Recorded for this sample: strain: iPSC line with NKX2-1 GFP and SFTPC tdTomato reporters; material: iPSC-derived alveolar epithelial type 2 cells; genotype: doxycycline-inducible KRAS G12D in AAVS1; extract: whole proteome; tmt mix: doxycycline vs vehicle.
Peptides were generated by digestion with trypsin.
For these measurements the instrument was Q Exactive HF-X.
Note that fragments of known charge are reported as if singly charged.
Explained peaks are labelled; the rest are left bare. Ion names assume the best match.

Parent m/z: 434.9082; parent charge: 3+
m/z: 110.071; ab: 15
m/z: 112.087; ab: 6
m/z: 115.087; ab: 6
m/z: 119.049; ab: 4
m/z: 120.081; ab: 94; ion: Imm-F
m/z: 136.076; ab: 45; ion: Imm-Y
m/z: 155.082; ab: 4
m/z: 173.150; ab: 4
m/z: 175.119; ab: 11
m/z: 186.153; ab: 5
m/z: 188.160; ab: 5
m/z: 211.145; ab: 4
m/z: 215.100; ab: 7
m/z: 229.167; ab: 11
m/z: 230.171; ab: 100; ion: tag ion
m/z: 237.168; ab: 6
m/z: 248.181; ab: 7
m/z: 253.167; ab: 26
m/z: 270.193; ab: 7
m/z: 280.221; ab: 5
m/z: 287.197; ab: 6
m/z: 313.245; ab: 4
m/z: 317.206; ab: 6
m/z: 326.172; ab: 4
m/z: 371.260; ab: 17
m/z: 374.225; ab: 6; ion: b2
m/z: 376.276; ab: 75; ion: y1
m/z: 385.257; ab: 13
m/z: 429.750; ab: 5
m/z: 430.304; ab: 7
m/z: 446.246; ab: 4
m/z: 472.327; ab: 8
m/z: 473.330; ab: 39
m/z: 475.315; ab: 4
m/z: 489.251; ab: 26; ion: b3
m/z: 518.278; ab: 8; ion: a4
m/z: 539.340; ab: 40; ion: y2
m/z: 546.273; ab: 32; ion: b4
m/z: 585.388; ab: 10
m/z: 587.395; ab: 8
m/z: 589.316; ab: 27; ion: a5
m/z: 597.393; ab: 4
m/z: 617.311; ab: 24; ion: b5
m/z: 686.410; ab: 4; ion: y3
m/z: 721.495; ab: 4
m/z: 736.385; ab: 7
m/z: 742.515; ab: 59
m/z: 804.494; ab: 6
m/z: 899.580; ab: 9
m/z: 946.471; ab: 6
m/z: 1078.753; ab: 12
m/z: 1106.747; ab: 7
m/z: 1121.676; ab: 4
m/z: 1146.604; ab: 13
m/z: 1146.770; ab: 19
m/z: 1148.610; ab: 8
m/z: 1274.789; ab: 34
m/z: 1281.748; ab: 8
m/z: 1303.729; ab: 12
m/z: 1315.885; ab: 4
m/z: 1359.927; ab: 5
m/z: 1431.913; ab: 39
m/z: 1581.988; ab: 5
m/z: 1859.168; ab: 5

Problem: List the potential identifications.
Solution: [TMT6plex]-GSN[Deamidated]GAFYK[TMT6plex]
Confidence: 99%
Other contenders: n/a

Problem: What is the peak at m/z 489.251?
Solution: The signal at m/z 489.251 is annotated b3: the first 3 residues (GSN), charge 1+.

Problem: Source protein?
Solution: RNA-binding protein FXR1 (FXR1, P51114), residues 10 to 17 (not unique: other genes encoding it, 2).

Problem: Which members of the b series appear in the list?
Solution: b2, b3, b4 and b5.

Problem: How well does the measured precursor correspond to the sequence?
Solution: Error in ppm: +0.5 (calculated m/z 434.9080).